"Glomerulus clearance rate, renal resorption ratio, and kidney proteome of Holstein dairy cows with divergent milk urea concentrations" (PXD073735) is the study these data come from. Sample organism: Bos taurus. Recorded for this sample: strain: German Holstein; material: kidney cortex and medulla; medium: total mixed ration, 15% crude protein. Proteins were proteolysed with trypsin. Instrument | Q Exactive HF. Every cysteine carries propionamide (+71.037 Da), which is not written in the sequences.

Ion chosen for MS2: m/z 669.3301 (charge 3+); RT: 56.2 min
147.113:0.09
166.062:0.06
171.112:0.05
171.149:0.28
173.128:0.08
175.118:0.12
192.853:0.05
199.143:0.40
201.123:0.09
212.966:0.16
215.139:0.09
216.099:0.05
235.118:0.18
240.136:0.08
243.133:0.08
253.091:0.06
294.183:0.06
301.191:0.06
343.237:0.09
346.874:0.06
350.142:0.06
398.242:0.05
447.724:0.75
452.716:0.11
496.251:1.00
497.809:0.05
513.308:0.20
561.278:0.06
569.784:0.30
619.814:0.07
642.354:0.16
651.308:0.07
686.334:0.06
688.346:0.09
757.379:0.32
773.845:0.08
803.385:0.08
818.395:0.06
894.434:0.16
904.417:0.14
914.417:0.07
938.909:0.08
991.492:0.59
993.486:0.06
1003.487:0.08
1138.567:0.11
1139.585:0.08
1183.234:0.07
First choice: LSGIAAEN[+0.9840]M[+15.9949]VVTDVYNHR (prob. 75%) or LSGIAAENM[+15.9949]VVTDVYNHR selected as M+1 (prob. 25%)
The extra dalton could be deamidation or an isotope peak.
Protein: Ubiquitin carboxyl-terminal hydrolase 4 (USP4, A6QR55)
Protein positions: 525-542
Organism: Bos taurus
Neutral mass: 2004.968 Da
Assignments, taking the likeliest candidate:
y1: 175.118
y5: 688.346
y6: 803.385
y7^2+: 452.716
y14^2+: 818.395
b2: 201.123
b6: 513.308
b7: 642.354
b8: 757.379
b9: 904.417
b10: 1003.487
y13-H2O^2+: 773.845
y16-H2O^2+: 894.434
b3-H2O: 240.136
a2: 173.128